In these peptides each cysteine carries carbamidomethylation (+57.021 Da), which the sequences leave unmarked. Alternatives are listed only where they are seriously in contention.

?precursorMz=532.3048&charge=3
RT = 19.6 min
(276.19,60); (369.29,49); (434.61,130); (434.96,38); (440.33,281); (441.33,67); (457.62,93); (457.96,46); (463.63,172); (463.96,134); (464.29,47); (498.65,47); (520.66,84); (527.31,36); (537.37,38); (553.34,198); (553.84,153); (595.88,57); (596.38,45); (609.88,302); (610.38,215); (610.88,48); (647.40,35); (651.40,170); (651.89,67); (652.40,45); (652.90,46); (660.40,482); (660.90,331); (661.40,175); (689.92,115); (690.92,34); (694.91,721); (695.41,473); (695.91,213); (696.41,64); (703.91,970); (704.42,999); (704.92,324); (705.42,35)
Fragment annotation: 276.19 (y3) | 369.29 (b3) | 440.33 (b4) | 441.33 (b4 M+1) | 537.37 (b5) | 553.34 (b11(2+)) | 609.88 (b12(2+)) | 651.40 (b13-H2O(2+)) | 660.40 (b13(2+)) | 694.91 (b14-H2O(2+)) | 703.91 (b14(2+))
Match: RIVAPPGGRSNITSLG (confidence 0.99)
Modifications: none
Calculated mass: 1593.8951 Da
Mass error: -1.6 ppm
Intensity explained: 44%
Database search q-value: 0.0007
Taxon: Homo sapiens
Residues the ladder does not order: R1-V3, P6-N11, L15-G16

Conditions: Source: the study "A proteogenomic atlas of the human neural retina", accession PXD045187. Species of origin: Homo sapiens. Conditions of this sample: material: neural retina; clinical group: healthy (no visual impairment). The peptides come from proteins digested with chymotrypsin. Mass spectrometer: timsTOF Pro 2. Fragment m/z values are accurate only to about 0.5.